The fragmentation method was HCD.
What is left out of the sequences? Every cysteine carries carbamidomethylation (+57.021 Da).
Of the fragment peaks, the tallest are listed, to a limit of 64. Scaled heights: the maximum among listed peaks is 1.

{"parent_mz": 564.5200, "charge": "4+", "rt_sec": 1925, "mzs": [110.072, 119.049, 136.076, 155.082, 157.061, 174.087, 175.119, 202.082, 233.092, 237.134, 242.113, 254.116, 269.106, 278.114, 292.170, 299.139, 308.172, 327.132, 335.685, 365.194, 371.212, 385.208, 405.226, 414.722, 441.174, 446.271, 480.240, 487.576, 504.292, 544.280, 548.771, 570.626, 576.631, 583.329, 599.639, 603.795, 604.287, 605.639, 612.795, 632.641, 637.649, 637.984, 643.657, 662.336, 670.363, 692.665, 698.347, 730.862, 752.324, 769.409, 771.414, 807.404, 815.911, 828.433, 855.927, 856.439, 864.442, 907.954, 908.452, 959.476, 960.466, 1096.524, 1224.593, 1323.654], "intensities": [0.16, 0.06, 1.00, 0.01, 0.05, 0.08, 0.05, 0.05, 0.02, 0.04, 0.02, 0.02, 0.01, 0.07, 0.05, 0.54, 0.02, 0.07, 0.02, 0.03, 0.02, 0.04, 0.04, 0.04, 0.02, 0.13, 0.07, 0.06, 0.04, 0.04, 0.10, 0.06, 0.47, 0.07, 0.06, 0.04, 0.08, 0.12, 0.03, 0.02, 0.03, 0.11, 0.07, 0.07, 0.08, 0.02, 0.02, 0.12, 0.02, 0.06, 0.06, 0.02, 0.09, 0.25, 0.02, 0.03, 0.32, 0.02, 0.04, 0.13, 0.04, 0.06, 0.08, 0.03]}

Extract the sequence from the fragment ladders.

The neutral mass of the precursor (m/z 564.5200, 4+) is 2254.051 Da.

y-ion ladder, read starting at the C-terminus, from H2O plus a proton (19.018):
y1 175.119: +156.101 = R
y? 446.271: +271.152 = residues not identified by this step
y? 583.329: +137.058 = H
y? 670.363: +87.034 = S
y? 771.414: +101.051 = T
y? 828.433: +57.019 = G
y? 959.476: +131.043 = M
y? 1096.524: +137.048 = H
y? 1224.593: +128.069 = Q
y? 1323.654: +99.061 = V
What remains between the final y ion and the whole peptide (MH+)? 931.40 = residues not identified by this step

b ladder, starting at 1.007 for a proton, read from the N-terminus:
b2 327.132: +326.125 = tentatively Y + Y
b3 441.174: +114.042 = N

From b 441.174, y 1323.654 and the neutral mass: 491.24 = residues not identified by this step

Combined: <gap 326.125>N<gap 491.24>VQHMGTSH<gap 271.152>R. These steps give only the mass of each gap.

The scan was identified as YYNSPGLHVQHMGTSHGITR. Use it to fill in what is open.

YY accounts for the 326.125 gap (calc. 326.127).
SPGLH accounts for the 491.24 gap (calc. 491.249).
GIT accounts for the 271.152 gap (calc. 271.153).
The peptide's calculated mass is 2254.070 Da.

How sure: 90%
Fragment ions: 136.076 imm. Y; 299.139 a2; 576.631 y16+++; 864.442 y16++; 828.433 y8; 110.072 imm. H; 959.476 y9; 446.271 y4; 605.639 y17+++; 730.862 y13++; 548.771 y10++; 815.911 y15++; 1224.593 y11; 670.363 y6; 174.087 internal NS-CO; 604.287 y11-NH3++; 583.329 y5; 327.132 b2; 480.240 y9++; 278.114 internal YN; 643.657 y18+++; 662.336 y12++; 487.576 y13+++; 1096.524 y10; 771.414 y7; 202.082 internal NS; 292.170 y5++; 175.119 y1; 544.280 y15+++; 405.226 internal PGLH; 908.452 y17++ 13C; 603.795 y11-H2O++; 504.292 internal PGLHV; 414.722 y8++; 237.134 internal HV; 612.795 y11++; 365.194 internal HVQ; 1323.654 y12; 335.685 y6++; 907.954 y17++; 242.113 internal SPG; 308.172 internal GLH; 441.174 b3; 855.927 y16-NH3++; 807.404 y15-NH3++; 155.082 internal PG; 269.106 internal HM